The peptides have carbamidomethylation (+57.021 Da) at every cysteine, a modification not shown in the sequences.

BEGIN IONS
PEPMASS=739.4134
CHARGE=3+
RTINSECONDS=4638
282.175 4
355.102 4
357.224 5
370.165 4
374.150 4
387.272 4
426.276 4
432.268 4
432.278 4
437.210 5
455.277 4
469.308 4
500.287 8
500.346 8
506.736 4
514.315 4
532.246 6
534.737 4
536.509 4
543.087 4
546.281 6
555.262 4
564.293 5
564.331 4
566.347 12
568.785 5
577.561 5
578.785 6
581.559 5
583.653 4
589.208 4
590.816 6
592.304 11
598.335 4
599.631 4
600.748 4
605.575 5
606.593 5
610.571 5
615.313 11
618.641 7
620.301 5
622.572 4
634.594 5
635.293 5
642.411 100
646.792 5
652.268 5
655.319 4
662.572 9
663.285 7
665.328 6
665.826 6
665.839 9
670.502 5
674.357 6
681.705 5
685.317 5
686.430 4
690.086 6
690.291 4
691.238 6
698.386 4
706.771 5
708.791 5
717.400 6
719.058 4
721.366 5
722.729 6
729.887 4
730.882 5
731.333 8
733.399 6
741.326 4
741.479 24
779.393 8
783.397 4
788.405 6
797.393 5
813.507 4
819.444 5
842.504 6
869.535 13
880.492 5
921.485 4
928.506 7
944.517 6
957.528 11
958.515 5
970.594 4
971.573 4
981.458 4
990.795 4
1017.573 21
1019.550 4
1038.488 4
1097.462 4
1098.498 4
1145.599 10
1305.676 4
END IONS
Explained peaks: 432.278 is y(4), 642.411 is y(6), 741.479 is y(7), 869.535 is y(8), 970.594 is y(9), 282.175 is b(3), 842.504 is b(7), 957.528 is b(8), 1145.599 is b(10), 928.506 is b(17)^2, 564.293 is b(10)-18^2, 615.313 is b(11)-17^2, 665.839 is b(12)-17^2, 779.393 is b(14)-17^2, 733.399 is parent-18^3
Best candidate: LPALK(+43.01)YLDMGTTQVPLATLK (30%); or (+43.01)-LPALKYLDMGTTQVPLATLK (5%)
Observed mass: 2215.218 Da

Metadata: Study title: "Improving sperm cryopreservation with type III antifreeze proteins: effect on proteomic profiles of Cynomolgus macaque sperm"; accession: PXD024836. The enzyme used for digestion was trypsin. Source instrument: timsTOF Pro.